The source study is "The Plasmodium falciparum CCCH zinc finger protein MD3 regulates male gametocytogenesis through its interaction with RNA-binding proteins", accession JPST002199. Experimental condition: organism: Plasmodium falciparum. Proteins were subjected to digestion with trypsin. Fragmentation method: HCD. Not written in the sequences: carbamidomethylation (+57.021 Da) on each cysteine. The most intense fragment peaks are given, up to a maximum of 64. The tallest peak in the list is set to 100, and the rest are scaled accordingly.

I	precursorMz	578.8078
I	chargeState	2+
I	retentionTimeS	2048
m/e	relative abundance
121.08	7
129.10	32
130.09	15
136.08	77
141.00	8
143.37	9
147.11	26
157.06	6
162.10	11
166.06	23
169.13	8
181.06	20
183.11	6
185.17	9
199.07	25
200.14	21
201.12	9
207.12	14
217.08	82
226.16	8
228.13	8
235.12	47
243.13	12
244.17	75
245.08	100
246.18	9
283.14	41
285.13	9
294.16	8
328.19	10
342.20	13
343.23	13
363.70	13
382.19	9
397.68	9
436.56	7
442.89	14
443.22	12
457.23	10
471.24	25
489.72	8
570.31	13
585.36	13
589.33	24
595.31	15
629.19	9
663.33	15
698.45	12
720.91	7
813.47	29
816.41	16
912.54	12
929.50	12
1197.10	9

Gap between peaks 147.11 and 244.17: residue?
The residue matching the gap of 97.06 is proline (P), residue mass 97.05.

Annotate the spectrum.
y1 (147.11), y2 (244.17), y3 (343.23), y5 (585.36), y6 (698.45), y7 (813.47), y8 (912.54), b2 (245.08), y1-H2O (129.10), y1-NH3 (130.09), y2-H2O (226.16), a2 (217.08), int. VDI (328.19), int. DIL (342.20), int. EVDI (457.23), int. DILE (471.24)

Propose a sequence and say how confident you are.
DEVDILEVPK [near certain]

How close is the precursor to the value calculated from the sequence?
The expected m/z is 578.8084, making the error -1.1 ppm.

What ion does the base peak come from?
Ion b2 is the peak at m/z 245.08: the first 2 residues (DE), charge 1+.

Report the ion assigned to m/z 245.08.
The annotation at m/z 245.08 is b2, which stands for the first 2 residues (DE), charge 1+.